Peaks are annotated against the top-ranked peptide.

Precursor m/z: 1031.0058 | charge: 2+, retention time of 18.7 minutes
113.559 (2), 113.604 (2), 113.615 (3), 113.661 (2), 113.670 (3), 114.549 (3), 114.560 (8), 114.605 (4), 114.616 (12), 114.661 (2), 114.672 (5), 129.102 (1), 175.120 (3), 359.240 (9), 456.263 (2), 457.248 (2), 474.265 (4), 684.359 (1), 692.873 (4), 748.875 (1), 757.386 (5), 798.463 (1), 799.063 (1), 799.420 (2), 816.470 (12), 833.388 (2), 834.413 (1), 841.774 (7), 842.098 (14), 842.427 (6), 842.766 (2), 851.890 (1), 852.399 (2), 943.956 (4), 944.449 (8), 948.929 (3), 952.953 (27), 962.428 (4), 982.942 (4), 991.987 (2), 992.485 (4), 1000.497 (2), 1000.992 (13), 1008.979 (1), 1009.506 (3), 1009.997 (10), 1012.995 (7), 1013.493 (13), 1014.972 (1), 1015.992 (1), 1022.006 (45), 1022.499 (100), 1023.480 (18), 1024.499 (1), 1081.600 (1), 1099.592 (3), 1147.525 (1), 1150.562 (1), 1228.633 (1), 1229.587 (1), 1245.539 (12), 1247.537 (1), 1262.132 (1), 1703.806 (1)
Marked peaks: y1 at 175.120, y3 at 359.240, y4 at 474.265, y7 at 816.470, y10 at 1099.592, y11 at 1228.633, y12^2+ at 692.873, y13^2+ at 757.386, b7 at 833.388, b8 at 962.428, b11 at 1245.539, b15^2+ at 851.890, b17^2+ at 943.956, y4-18 at 456.263, y4-17 at 457.248, y7-18 at 798.463, y12-17^2+ at 684.359, y13-17^2+ at 748.875, precursor-18^2+ at 1022.006, precursor-17^2+ at 1022.499, b15^2+ iso1 at 852.399
Putative IDs:
* MTVSEEREPADVSRDLAR [very likely]
Error: +0.7 ppm; Bond coverage: 8 of 17; Protein: Adenylate kinase (adk, B2UQN1); Observed mass: 2059.997 Da; Residues the ladder does not order: M1-E5, P9-D11, V12-R14, L16-A17

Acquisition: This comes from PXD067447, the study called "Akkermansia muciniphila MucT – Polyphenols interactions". Sample origin: Akkermansia muciniphila ATCC BAA-835. Experimental condition: strain: MucT (ATCC BAA-835); material: cells; medium: basal medium; treatment: vehicle control; time: 12 h. Proteins were proteolysed with trypsin. How were the spectra acquired? On Orbitrap Exploris 480, using HCD.